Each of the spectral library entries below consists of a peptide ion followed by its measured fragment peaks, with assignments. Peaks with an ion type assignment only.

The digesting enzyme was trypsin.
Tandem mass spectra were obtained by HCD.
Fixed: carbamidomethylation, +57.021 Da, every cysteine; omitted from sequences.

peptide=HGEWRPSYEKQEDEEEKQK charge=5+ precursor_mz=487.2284
195.090 64% = b2; 217.082 22% = int. ED-CO; 227.066 26% = int. ED-H2O; 241.082 53% = int. EE-H2O; 245.077 41% = int. ED; 257.161 51% = y2-H2O; 257.653 32% = y4-H2O²⁺; 258.144 100% = y2-NH3;
259.093 19% = int. EE; 275.172 33% = y2; 306.120 50% = b3-H2O; 324.129 35% = b3; 333.659 43% = b5²⁺; 386.204 24% = int. EKQ; 386.696 24% = y6-H2O²⁺; 403.271 26% = y3;
425.703 51% = b7²⁺; 507.233 31% = b8²⁺; 529.256 23% = int. GEWR; 571.756 90% = b9²⁺; 573.253 26% = y9-NH3²⁺; 635.803 30% = b10²⁺
Assignment confidence: firm, 99%

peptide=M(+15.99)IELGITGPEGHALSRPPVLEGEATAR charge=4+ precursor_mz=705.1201
197.128 45% = b2-CH4SO; 215.139 28% = int. IT; 225.123 21% = int. IE-H2O; 233.132 100% = a2; 243.134 13% = int. IE; 261.127 44% = b2; 326.172 22% = b3-CH4SO; 390.169 37% = b3;
418.241 14% = y4; 604.303 20% = y6; 682.025 16% = y20³⁺; 691.875 16% = y13²⁺; 748.418 23% = y14²⁺; 783.936 46% = y15²⁺; 852.467 17% = y16²⁺; 880.974 21% = y17²⁺;
994.026 17% = y19²⁺; 1022.537 23% = y20²⁺; 1073.059 22% = y21²⁺; 1139.605 18% = y11
Assignment confidence: firm, 99%

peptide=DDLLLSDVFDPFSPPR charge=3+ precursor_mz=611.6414
157.098 6% = int. SP-CO; 175.119 34% = y1; 183.113 11% = int. LS-H2O; 185.092 10% = int. SP; 199.181 20% = int. LL-CO; 201.124 9% = int. LS; 203.067 22% = a2; 217.134 30% = int. PF-CO;
227.176 14% = int. LL; 229.118 7% = int. DL; 231.061 38% = b2; 245.129 12% = int. PF; 255.146 10% = y2-NH3; 263.103 6% = int. FD; 272.173 11% = y2; 302.136 12% = int. SDV;
316.151 24% = a3; 332.162 8% = int. PFS; 344.145 65% = b3; 350.694 10% = y6²⁺; 352.198 28% = y3-NH3; 369.226 39% = y3; 439.229 6% = y4-NH3; 456.257 52% = y4;
457.234 17% = b4; 603.327 25% = y5; 700.379 100% = y6; 962.476 7% = y8
Assignment confidence: firm, 99%